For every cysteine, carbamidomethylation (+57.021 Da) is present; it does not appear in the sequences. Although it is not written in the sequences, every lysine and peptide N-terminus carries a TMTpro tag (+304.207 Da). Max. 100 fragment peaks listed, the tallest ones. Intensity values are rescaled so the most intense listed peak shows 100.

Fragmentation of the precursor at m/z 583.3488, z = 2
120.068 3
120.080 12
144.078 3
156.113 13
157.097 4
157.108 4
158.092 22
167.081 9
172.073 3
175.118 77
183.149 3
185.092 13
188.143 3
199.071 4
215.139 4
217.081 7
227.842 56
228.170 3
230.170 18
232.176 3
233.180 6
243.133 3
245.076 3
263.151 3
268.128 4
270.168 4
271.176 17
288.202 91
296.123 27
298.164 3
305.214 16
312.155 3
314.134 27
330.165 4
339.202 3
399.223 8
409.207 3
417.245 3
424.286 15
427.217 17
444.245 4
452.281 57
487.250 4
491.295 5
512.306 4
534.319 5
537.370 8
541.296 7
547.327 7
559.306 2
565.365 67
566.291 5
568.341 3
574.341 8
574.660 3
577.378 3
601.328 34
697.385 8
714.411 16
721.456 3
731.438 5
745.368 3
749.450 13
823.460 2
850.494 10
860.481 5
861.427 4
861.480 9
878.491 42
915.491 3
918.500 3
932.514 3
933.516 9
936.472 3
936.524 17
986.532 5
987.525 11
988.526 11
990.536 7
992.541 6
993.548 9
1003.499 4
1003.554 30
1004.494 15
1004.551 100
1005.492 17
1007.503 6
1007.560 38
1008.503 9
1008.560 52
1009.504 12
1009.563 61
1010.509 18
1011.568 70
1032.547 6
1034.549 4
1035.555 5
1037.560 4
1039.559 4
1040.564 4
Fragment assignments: 120.080 imm(F), 157.108 y1-18, 158.092 y1-17, 175.118 y1, 271.176 y2-17, 288.202 y2, 296.123 int(PSE-18), 305.214 cleaved tag, 312.155 int(SEL-18), 314.134 int(PSE), 330.165 int(SEL), 417.245 y3, 424.286 a1, 427.217 int(LPSE), 452.281 b1, 487.250 y4-17, 537.370 a2, 565.365 b2, 574.341 precursor-18^2, 601.328 y5, 697.385 y6-17, 714.411 y6, 721.456 a4, 731.438 b4-18, 749.450 b4, 850.494 a5, 860.481 b5-18, 878.491 b5
Best candidate: FLPSELR
Posterior probability: 98%
Chemical formula: C48[13C]7H89N11[15N]2O14; Theoretical neutral mass: 1164.6827 Da; Share of listed intensity explained: 44%; Bonds covered: 5 of 6; Residues whose order the peaks leave open: P3-S4

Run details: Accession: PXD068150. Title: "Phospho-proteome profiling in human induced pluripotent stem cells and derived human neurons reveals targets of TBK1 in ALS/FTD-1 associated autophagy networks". The biological material was derived from Homo sapiens. Proteins were cut into peptides with trypsin. Fragmentation | HCD.